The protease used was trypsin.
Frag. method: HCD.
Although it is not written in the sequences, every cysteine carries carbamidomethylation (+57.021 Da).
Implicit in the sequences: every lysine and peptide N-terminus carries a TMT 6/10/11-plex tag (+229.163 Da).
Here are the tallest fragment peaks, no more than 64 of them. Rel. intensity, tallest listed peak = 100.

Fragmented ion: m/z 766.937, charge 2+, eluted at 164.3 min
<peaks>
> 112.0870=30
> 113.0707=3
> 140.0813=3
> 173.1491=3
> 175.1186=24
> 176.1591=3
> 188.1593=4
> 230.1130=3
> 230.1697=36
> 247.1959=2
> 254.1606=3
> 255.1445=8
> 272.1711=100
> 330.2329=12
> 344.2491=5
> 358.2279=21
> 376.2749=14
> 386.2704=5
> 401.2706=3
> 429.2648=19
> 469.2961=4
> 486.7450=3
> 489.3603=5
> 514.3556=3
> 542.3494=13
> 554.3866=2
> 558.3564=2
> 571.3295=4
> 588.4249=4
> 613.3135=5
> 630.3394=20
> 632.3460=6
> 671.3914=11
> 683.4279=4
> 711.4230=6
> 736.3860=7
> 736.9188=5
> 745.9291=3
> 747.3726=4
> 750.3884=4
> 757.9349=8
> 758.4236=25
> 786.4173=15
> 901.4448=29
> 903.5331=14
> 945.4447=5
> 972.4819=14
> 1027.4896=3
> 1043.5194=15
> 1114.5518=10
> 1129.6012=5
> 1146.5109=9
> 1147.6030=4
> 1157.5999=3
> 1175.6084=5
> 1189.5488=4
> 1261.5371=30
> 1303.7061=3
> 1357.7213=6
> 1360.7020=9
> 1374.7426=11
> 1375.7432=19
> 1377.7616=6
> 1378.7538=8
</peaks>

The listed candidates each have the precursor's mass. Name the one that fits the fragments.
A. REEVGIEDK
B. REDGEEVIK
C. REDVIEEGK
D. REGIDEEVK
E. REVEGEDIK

Candidate B.

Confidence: very strong, 99%
Identified fragments: imm(R-17) (112.09); intact tag (230.17); y1 (376.27); b1 (386.27); y2 (489.36); y3 (588.42); b3-17 (613.31); b3 (630.34); precursor-18^2+ (757.93); precursor-17^2+ (758.42); y6 (903.53); b6 (945.44); b7-17 (1027.49); y8-18 (1129.60); y8 (1147.60); b8 (1157.60)